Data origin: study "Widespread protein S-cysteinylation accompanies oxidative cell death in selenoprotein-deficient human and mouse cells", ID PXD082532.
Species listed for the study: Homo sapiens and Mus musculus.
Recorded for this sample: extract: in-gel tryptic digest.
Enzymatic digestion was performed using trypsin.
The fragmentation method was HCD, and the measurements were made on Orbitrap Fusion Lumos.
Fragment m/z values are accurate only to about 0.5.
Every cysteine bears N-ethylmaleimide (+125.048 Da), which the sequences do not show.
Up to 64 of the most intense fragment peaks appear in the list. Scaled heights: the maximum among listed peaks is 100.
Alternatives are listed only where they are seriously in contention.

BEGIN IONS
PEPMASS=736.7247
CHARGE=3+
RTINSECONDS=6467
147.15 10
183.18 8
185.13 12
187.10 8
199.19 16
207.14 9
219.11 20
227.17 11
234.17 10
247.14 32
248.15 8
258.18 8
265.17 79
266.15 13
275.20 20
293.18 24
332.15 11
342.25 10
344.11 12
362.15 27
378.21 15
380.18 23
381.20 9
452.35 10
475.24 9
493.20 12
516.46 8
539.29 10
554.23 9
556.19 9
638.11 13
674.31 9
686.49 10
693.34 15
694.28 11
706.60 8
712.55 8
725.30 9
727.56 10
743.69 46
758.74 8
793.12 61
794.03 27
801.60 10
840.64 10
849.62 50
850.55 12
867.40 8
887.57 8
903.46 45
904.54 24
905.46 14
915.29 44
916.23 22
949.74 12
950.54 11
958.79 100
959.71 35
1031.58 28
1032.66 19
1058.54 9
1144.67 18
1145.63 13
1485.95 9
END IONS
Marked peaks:
y1	147.15
y2	234.17
y4	378.21
y7	693.34
y9	903.46
y10²⁺	516.46
y11	1144.67
y13²⁺	686.49
y14	1485.95
y14²⁺	743.69
y15²⁺	793.12
y16²⁺	849.62
y17²⁺	915.29
y18²⁺	958.79
b2	293.18
b3	380.18
b13²⁺	758.74
y16-H2O²⁺	840.64
y18-H2O²⁺	949.74
b2-H2O	275.20
b3-H2O	362.15
b4-H2O	493.20
a2	265.17
y10 or b19²⁺	1031.58
y9+i	904.54
y11+i	1145.63
Ranked matches:
1. [Acetyl]-SYSMIVNNLLKPISVEGSSK: likely
Measured neutral mass: 2207.152 Da